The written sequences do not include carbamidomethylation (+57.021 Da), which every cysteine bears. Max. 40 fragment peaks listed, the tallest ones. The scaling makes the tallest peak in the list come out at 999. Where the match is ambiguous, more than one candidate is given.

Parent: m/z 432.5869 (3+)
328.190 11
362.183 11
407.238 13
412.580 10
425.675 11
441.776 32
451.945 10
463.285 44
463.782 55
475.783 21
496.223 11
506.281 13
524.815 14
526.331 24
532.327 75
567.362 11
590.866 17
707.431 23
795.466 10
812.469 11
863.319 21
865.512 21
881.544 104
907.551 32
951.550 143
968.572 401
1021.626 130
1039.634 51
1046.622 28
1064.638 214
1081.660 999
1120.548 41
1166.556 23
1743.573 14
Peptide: DVLSPLRPSRR
Confidence: very likely, 90%
Precursor error: -6.2 ppm | Matched intensity: 76% | Bonds covered: 4 of 10 | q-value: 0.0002 | Source protein: Kinesin-like protein KIF1A (Kif1a, P33173) | Location: 1090-1100 | Protein's organism: Mus musculus | Neutral mass: 1294.739 Da | Residues the ladder does not order: P5-R11
Peak identities:
b3 328.190
y8-H2O^2 475.783
y9-H2O^2 532.327
y10^2 590.866
internal PLRPSR 707.431
y7 881.544
y8-NH3 951.550
y8 968.572
y9-NH3 1064.638
y9 1081.660

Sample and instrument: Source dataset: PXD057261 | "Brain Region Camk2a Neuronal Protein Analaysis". The analysed material came from Mus musculus. Brain tissue sonicated in urea/SDS lysis buffer, lipid and nucleic acid removal, pre-clearing, enrichment of azide-labelled proteins on DBCO agarose beads, digestion, desalting; nanoElute C18 25 cm, 32 min gradient, timsTOF Pro DDA-PASEF. Protease for the digest: trypsin. Instrument | timsTOF Pro.